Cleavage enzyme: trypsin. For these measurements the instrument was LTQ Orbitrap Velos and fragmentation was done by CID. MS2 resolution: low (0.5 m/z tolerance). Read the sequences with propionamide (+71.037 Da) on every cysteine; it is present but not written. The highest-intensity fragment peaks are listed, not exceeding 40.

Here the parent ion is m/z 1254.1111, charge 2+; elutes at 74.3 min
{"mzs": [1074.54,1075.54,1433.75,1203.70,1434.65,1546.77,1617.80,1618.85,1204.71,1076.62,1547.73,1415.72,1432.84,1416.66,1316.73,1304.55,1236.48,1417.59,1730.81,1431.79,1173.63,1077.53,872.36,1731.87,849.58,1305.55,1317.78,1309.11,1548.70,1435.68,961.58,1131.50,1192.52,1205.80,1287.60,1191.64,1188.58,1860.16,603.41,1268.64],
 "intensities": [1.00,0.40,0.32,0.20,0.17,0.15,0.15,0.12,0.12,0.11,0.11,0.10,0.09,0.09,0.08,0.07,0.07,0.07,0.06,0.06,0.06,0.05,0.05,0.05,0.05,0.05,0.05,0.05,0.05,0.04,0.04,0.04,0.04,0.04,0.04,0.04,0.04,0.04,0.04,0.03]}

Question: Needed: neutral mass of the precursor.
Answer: That works out to 2506.208 Da: (m/z − 1.00728) × 2.

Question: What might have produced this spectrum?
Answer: VFTGDQELADDLEPQFVLDVEK 99%

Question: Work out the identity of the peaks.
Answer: 603.41 y_5+, 849.58 y_7+, 872.36 b_8-H2O+, 961.58 b_9+, 1074.54 y_9+, 1075.54 y_9+ isotope, 1173.63 b_11-H2O+, 1191.64 b_11+, 1203.70 y_10+, 1204.71 y_10+ isotope, 1287.60 b_12-NH3+, 1304.55 b_12+, 1305.55 b_12+ isotope, 1316.73 y_11+, 1317.78 y_11+ isotope, 1415.72 b_13-H2O+, 1431.79 y_12+, 1433.75 b_13+, 1434.65 b_13+ isotope, 1546.77 y_13+, 1547.73 y_13+ isotope, 1617.80 y_14+, 1618.85 y_14+ isotope, 1730.81 y_15+, 1731.87 y_15+ isotope